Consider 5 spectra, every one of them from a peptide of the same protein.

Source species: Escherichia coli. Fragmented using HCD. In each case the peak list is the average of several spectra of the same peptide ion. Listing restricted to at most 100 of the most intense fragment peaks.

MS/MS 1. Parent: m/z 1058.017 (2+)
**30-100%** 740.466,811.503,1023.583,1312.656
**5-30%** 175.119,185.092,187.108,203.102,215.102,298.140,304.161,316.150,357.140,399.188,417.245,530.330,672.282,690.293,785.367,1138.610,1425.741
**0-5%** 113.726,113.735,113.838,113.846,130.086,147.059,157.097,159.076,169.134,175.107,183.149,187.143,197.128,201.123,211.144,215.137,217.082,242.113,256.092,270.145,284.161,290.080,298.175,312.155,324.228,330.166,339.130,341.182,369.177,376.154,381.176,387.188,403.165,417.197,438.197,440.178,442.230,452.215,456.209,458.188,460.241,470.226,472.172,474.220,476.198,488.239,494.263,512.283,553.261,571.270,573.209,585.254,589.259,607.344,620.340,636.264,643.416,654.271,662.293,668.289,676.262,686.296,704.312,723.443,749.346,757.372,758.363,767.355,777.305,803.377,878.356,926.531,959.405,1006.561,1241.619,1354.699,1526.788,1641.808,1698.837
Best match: DVTTGDTLC[Propionamide]DPDAPIILER (prob. 99%)
Interpreted peaks:
* 159.08 = int. TG
* 175.11 = int. TT-CO
* 175.12 = y1
* 183.15 = int. PI-CO
* 185.09 = int. TT-H2O
* 187.11 = a2
* 187.14 = int. TL-CO
* 197.13 = int. TL-H2O
* 201.12 = int. VT
* 203.10 = int. TT
* 211.14 = int. PI
* 215.10 = b2
* 215.14 = int. TL
* 217.08 = int. DT
* 290.08 = int. C[Propionamide]D
* 298.14 = b3-H2O
* 304.16 = y2
* 312.16 = int. DTL-H2O
* 316.15 = b3
* 324.23 = int. PII
* 330.17 = int. DTL
* 381.18 = int. PDAP
* 387.19 = int. GDTL
* 399.19 = b4-H2O
* 403.17 = int. LC[Propionamide]D
* 417.20 = b4
* 417.25 = y3
* 456.21 = b5-H2O
* 474.22 = b5
* 494.26 = int. PDAPI
* 530.33 = y4
* 607.34 = int. PDAPII
* 643.42 = y5
* 662.29 = a7
* 672.28 = b7-H2O
* 690.29 = b7
* 723.44 = y6-NH3
* 740.47 = y6
* 785.37 = b8-H2O
* 803.38 = b8
* 811.50 = y7
* 926.53 = y8
* 959.41 = b9-H2O
* 1006.56 = y9-NH3
* 1023.58 = y9
* 1138.61 = y10
* 1312.66 = y11
* 1425.74 = y12
* 1526.79 = y13
* 1641.81 = y14

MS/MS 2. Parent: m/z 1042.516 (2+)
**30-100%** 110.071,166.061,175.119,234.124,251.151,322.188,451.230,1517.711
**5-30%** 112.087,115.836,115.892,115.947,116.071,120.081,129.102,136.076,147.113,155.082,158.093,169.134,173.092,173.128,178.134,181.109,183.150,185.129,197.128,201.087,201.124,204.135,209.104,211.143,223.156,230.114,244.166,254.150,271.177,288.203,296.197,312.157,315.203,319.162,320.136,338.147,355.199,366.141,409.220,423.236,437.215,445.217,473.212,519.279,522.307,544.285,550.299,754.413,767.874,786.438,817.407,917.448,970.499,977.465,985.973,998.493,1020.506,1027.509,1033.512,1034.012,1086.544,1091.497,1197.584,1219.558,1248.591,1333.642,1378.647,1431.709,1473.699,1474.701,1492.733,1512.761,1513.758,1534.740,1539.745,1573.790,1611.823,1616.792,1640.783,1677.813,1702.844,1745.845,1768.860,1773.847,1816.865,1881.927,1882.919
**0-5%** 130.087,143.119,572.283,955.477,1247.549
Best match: IHAEVPLSEMFGYATQLR plus a sodium ion in place of a proton (+21.982 Da), site not determined (prob. 99%)
Interpreted peaks:
* 110.07 = immonium H
* 112.09 = immonium R-NH3
* 120.08 = immonium F
* 136.08 = immonium Y
* 158.09 = y1-NH3
* 175.12 = y1
* 223.16 = a2
* 251.15 = b2
* 271.18 = y2-NH3
* 288.20 = y2
* 322.19 = b3
* 445.22 = a4
* 473.21 = b4
* 544.29 = a5
* 572.28 = b5
* 917.45 = y16^2
* 970.50 = a9
* 977.47 = y17-NH3^2
* 985.97 = y17^2
* 998.49 = b9
* 1033.51 = prec-H2O^2
* 1034.01 = prec-NH3^2
* 1086.54 = y9
* 1197.58 = y10-H2O
* 1512.76 = y13
* 1513.76 = y13+i
* 1611.82 = y14
* 1816.87 = y16-NH3

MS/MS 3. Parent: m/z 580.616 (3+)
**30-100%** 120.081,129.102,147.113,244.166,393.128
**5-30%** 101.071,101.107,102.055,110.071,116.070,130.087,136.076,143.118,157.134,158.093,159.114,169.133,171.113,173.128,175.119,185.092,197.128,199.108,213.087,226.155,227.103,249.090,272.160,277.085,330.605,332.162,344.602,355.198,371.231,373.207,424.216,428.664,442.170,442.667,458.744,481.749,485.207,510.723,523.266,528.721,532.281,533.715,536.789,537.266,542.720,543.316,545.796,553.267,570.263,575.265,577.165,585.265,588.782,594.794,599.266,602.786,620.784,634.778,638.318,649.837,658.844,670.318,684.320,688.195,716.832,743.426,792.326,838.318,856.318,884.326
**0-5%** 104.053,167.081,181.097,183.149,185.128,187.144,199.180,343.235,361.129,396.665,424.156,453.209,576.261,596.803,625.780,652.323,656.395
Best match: M[Oxidation]EFPEPVISIAVEPK plus a potassium ion in place of a proton (+37.956 Da), site not determined (prob. 99%)
Interpreted peaks:
* 101.11 = immonium K
* 102.06 = immonium E
* 104.05 = immonium M
* 120.08 = immonium F
* 129.10 = y1-H2O
* 130.09 = y1-NH3
* 147.11 = y1
* 213.09 = b2-CH4SO
* 226.16 = y2-H2O
* 244.17 = y2
* 249.09 = a2
* 272.16 = y5^2
* 277.09 = b2
* 355.20 = y3-H2O
* 371.23 = int. SIAV
* 373.21 = y3
* 424.16 = b3
* 543.32 = y5
* 649.84 = y12-H2O^2
* 656.40 = y6
* 658.84 = y12^2
* 688.20 = b5
* 743.43 = y7
* 856.32 = a7
* 884.33 = b7

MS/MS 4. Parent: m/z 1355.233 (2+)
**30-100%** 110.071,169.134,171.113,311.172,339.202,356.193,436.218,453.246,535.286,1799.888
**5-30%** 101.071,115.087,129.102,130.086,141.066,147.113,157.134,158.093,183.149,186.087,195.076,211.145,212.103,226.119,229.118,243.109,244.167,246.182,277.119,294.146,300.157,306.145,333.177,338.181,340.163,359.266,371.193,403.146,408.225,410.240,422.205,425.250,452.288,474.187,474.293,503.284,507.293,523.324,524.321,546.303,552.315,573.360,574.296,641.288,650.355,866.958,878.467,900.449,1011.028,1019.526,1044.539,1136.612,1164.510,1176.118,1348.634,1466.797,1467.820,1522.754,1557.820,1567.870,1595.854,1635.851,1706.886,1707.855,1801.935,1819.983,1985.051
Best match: LGANPVPLQLAIGAEEHFTGVVDLVK + a sodium ion in place of a proton (+21.982 Da) (site open) (prob. 99%)
Interpreted peaks:
* 101.07 = immonium Q
* 110.07 = immonium H
* 129.10 = y1-H2O
* 130.09 = y1-NH3
* 147.11 = y1
* 158.09 = int. AN-CO
* 171.11 = b2
* 183.15 = int. PL-CO
* 186.09 = int. AN
* 211.15 = int. PL
* 212.10 = int. NP
* 229.12 = int. DL
* 243.11 = int. GAN
* 246.18 = y2
* 306.15 = int. FTG
* 311.17 = int. NPV
* 338.18 = b4-H2O
* 339.20 = int. PLQ
* 340.16 = int. GANP
* 356.19 = b4
* 359.27 = y3
* 371.19 = int. GVVD
* 408.23 = int. NPVP
* 425.25 = a5
* 436.22 = b5-NH3
* 452.29 = int. PLQL
* 453.25 = b5
* 474.29 = y4
* 523.32 = int. PLQLA
* 524.32 = a6
* 535.29 = b6-NH3
* 552.32 = b6
* 573.36 = y5
* 866.96 = b17^2
* 1019.53 = b20^2
* 1176.12 = b23^2
* 1466.80 = b15
* 1467.82 = b15+i
* 1522.75 = y14
* 1595.85 = b16
* 1635.85 = y15
* 1706.89 = y16
* 1801.94 = y17-H2O
* 1819.98 = y17

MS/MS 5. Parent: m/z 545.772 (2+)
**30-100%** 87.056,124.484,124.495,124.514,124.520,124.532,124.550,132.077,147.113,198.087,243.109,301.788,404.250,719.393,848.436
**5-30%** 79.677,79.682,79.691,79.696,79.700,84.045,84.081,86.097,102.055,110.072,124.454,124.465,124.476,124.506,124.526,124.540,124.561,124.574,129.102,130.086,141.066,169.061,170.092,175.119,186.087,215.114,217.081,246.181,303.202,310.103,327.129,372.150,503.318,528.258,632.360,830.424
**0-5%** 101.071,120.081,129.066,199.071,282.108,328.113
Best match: [Carbamidomethyl]-GQESEVTGVK (prob. 99%)
Interpreted peaks:
* 84.05 = immonium E-H2O
* 84.08 = immonium K-NH3
* 87.06 = a1
* 101.07 = immonium Q
* 102.06 = immonium E
* 129.10 = y1-H2O
* 130.09 = y1-NH3
* 147.11 = y1
* 215.11 = a2
* 243.11 = b2
* 246.18 = y2
* 303.20 = y3
* 372.15 = b3
* 404.25 = y4
* 503.32 = y5
* 632.36 = y6
* 719.39 = y7
* 830.42 = y8-H2O
* 848.44 = y8

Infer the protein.
Elongation factor G (fusA, P0A6M8).

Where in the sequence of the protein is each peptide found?
LGANPVPLQLAIGAEEHFTGVVDLVK (162-187), DVTTGDTLCDPDAPIILER (390-408), MEFPEPVISIAVEPK (409-423), GQESEVTGVK (644-653), IHAEVPLSEMFGYATQLR (654-671).

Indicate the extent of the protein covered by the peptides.
Sequence coverage is 12% (88 of 704 residues).